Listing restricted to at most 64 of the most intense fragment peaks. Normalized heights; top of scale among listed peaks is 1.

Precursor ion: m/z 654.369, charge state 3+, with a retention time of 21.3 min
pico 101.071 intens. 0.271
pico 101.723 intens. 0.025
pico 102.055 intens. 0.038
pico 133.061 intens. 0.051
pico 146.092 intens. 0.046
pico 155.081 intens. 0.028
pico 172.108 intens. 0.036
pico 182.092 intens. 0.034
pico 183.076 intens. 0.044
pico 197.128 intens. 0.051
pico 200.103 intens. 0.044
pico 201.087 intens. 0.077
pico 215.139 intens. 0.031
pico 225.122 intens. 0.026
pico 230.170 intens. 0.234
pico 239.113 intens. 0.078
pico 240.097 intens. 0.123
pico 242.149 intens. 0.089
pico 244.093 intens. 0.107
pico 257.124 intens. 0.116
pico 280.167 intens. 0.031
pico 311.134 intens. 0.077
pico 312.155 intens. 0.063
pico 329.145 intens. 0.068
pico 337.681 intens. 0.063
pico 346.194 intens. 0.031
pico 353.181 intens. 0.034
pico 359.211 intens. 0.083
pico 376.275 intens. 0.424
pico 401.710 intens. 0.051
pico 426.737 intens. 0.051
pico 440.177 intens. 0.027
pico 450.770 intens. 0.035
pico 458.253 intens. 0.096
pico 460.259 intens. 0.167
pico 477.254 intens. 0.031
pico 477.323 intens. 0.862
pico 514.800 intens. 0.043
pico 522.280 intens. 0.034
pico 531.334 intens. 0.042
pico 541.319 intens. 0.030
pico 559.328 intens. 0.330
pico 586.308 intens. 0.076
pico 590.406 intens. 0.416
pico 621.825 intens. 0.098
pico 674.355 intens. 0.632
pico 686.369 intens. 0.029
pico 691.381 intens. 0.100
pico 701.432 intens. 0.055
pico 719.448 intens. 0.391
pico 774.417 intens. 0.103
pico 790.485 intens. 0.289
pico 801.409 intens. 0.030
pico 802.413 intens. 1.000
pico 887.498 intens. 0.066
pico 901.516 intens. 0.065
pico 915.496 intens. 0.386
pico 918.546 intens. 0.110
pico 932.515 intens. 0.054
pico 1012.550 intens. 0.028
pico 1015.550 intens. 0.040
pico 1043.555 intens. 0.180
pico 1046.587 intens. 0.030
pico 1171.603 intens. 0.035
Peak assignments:
- y1, 376.275
- y2, 477.323
- y3, 590.406
- y4, 719.448
- y5, 790.485
- y6, 918.546
- b1, 359.211
- b2, 460.259
- b3, 559.328
- b4, 674.355
- b5, 802.413
- b6, 915.496
- b7, 1043.555
- b8, 1171.603
- y4-H2O, 701.432
- y6-NH3, 901.516
- y6-H2O++, 450.770
- y7-H2O++, 514.800
- b3-H2O, 541.319
- a3, 531.334
- a5, 774.417
- a6, 887.498
- int QA-CO, 172.108
- int AE-H2O, 183.076
- int IT-H2O, 197.128
- int QA, 200.103
- int AE, 201.087
- int IT, 215.139
- int QL, 242.149
- int DQ, 244.093
- int QQ, 257.124
- int QAE-H2O, 311.134
- int QAE, 329.145
- immonium Q, 101.071
- immonium E, 102.055
- intact tag, 230.170
Possible identities:
1) [TMT6plex]-ETVDQLQQAEITK[TMT6plex] | 99%
Modifications: a TMT 6/10/11-plex tag on the N-terminus and a TMT 6/10/11-plex tag on K13; Chemical formula: C79[13C]8H147N19[15N]2O29; Intensity explained: 83%; Order not fixed by the main ion series: none

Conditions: This one is from Gallus gallus. Bursa ground in liquid nitrogen, TCA/acetone precipitation, SDS lysis, trypsin digestion, TMT labelling and pooling, high-pH reversed-phase fractionation into 6 fractions; nanoLC (EASY-nLC 1000) Q Exactive Plus DDA. Proteins were digested with trypsin. Acquisition: HCD on Q Exactive Plus.